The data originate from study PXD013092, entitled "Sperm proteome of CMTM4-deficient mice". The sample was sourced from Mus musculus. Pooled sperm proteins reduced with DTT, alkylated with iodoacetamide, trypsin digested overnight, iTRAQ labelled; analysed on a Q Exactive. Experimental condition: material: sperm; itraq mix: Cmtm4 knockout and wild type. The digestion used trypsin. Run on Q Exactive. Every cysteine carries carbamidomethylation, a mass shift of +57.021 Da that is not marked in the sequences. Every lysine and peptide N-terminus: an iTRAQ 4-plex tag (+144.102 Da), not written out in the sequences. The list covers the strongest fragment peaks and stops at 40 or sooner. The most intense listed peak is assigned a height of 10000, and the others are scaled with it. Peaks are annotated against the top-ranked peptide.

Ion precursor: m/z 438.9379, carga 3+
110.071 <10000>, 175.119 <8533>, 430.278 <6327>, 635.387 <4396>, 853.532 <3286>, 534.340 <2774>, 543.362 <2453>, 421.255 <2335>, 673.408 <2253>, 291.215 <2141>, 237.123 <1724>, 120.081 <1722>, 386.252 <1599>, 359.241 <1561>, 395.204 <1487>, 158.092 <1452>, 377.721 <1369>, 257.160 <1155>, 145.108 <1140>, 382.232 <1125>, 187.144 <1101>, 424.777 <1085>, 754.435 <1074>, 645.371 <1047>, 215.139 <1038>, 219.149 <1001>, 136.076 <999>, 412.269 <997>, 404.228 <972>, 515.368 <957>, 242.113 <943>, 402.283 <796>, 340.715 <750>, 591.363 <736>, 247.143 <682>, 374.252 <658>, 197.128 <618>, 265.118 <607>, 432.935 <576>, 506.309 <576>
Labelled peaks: 110.071: Imm-H, 120.081: Imm-F, 145.108: whole tag, 158.092: y1-NH3, 175.119: y1, 187.144: TL-CO internal, 197.128: TL-H2O internal, 215.139: TL internal, 219.149: FV-CO internal, 247.143: FV internal, 257.160: y2-NH3, 340.715: b5^2, 359.241: b2, 377.721: y6-H2O^2, 382.232: b6-H2O^2, 402.283: a3, 404.228: y3-NH3, 412.269: b3-H2O, 421.255: y3, 430.278: b3, 432.935: parent-H2O^3, 515.368: a4, 534.340: y4, 543.362: b4, 635.387: y5, 754.435: y6-H2O
Possible peptides:
1. LTALHTLFVR (very high, 99%)
Chemical formula: C59[13C]3H103N16[15N]O14
Theoretical neutral mass: 1313.7941 Da
Precursor mass error: -1.7 ppm
Bonds covered: 7 of 9
Source protein: Eosinophil peroxidase (Epx, P49290)
Location: 385-394
Organism: Mus musculus
Order not shown by the fragments: L1-T2, F8-V9